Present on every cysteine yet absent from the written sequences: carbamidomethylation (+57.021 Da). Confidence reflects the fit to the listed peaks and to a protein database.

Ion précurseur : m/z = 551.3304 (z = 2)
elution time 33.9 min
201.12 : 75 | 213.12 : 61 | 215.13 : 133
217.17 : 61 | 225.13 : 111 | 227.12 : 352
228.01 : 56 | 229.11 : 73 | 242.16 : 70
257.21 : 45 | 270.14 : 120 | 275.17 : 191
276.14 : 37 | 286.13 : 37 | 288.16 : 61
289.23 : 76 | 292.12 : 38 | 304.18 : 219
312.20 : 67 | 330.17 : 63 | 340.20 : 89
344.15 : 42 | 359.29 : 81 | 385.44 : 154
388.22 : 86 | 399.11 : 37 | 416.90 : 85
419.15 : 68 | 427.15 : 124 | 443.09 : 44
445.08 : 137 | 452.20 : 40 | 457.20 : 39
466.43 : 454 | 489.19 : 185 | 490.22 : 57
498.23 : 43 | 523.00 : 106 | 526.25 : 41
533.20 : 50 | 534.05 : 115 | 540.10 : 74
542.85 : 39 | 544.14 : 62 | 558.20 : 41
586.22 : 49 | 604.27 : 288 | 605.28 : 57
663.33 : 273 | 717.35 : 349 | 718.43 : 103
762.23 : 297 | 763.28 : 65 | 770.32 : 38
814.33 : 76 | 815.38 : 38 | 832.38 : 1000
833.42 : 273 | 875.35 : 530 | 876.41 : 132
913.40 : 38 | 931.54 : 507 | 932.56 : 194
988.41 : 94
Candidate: GLVDIDTLKK
Confidence in the match: confident
Elemental formula: C49H88N12O16 | Error: +1.9 ppm | Protein match: Uncharacterized protein YaaN (yaaN, P37535) | Protein positions: 330-339 | Protein's organism: Bacillus subtilis | Precursor neutral mass: 1100.646 Da | Order not shown by the fragments: none
Matched peaks:
  242.16 a3
  257.21 y2-H2O
  270.14 b3
  275.17 y2
  359.29 y6++
  388.22 y3
  416.90 y7++
  466.43 y8++
  489.19 y4
  490.22 y4 iso1
  498.23 b5
  523.00 y9++
  586.22 y5-H2O
  604.27 y5
  605.28 y5 iso1
  717.35 y6
  718.43 y6 iso1
  814.33 y7-H2O
  832.38 y7
  833.42 y7 iso1
  913.40 y8-H2O
  931.54 y8
  932.56 y8 iso1

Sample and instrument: The sample under study is from Bacillus subtilis subsp. subtilis NCIB 3610 = ATCC 6051 = DSM 10. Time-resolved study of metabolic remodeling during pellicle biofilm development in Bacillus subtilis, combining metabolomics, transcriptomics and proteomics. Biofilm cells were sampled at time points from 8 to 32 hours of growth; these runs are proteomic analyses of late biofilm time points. Experimental condition: strain: NCIB 3610; material: pellicle biofilm cells; time: 28 h. Digestion protease: trypsin. Spectra were acquired by HCD fragmentation. Low-resolution MS/MS; allow 0.5 m/z on fragment masses.